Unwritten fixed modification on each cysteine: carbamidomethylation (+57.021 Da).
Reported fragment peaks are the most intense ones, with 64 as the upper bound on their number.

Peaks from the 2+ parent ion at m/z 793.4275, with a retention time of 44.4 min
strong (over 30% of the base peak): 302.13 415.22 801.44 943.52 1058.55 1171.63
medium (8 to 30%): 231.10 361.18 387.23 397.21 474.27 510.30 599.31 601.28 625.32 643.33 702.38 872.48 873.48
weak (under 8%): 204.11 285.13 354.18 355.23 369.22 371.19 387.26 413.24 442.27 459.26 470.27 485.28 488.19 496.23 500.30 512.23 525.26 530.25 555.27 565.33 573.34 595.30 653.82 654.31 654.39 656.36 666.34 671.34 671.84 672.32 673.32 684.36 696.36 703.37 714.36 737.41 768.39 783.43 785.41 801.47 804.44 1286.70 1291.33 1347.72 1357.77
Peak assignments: 231.10: b2; 302.13: b3; 361.18: y3; 371.19: internal LDAA; 387.23: a4; 397.21: b4-18; 413.24: internal AILD; 415.22: b4; 474.27: y4; 510.30: b5-18; 573.34: y5; 625.32: b6-18; 643.33: b6; 684.36: y6-18; 696.36: b7-18; 702.38: y6; 714.36: b7; 783.43: y7-18; 785.41: b8; 801.44: y7; 872.48: y8; 943.52: y9; 1058.55: y10; 1171.63: y11
Assignment: TEAILDAAVEVIGER - 0.99
Elemental formula: C68H116N18O25; Error: +2.9 ppm; Cleavages seen: 11 of 14; Protein: TetR-family transcriptional regulator (CCNA_03832, A0A0H3CE71); Location: 13-27; Taxon: Caulobacter vibrioides; Order not shown by the fragments: T1-E2, G13-R15

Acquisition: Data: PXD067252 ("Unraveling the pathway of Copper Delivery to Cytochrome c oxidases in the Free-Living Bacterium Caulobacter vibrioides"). The sample is from Caulobacter vibrioides NA1000. Experimental condition: strain: NA1000; material: whole cells. Proteins were subjected to digestion with trypsin. Note that the instrument was timsTOF Pro.